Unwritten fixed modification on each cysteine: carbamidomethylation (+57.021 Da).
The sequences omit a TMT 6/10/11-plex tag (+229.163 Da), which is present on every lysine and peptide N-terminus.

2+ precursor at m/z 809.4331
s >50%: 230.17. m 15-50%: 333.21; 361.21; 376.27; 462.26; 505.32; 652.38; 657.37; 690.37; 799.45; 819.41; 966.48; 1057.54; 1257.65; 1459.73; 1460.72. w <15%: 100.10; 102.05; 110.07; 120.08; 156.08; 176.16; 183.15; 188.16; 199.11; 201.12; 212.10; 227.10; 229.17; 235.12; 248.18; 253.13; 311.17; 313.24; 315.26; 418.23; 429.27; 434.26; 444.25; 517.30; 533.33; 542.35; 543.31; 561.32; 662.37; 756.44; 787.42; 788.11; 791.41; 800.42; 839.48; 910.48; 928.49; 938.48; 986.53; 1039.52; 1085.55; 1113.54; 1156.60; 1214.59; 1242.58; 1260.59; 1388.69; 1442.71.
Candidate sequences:
  MTVEEFFEK [near certain, 99%]
PTMs: only the fixed ones; Monoisotopic mass: 1616.8526 Da; Explained intensity: 68%; Bonds covered: 8 of 8; Organism: Nematostella vectensis; Measured neutral mass: 1616.852 Da; Order not shown by the fragments: none
Fragment annotation: 102.05 imm E, 120.08 imm F, 201.12 TV internal, 230.17 tag ion, 333.21 a1, 361.21 b1, 376.27 y1, 434.26 a2, 444.25 b2-18, 462.26 b2, 505.32 y2, 533.33 a3, 543.31 b3-18, 561.32 b3, 652.38 y3, 662.37 a4, 690.37 b4, 791.41 a5, 799.45 y4, 800.42 precursor-18^2+, 819.41 b5, 910.48 y5-18, 928.49 y5, 938.48 a6, 966.48 b6, 1039.52 y6-18, 1057.54 y6, 1085.55 a7, 1113.54 b7, 1156.60 y7, 1214.59 a8, 1242.58 b8, 1257.65 y8

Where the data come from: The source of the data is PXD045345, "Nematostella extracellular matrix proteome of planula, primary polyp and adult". Sample origin: Nematostella vectensis. The proteins had been digested by trypsin. These spectra were measured on Q Exactive.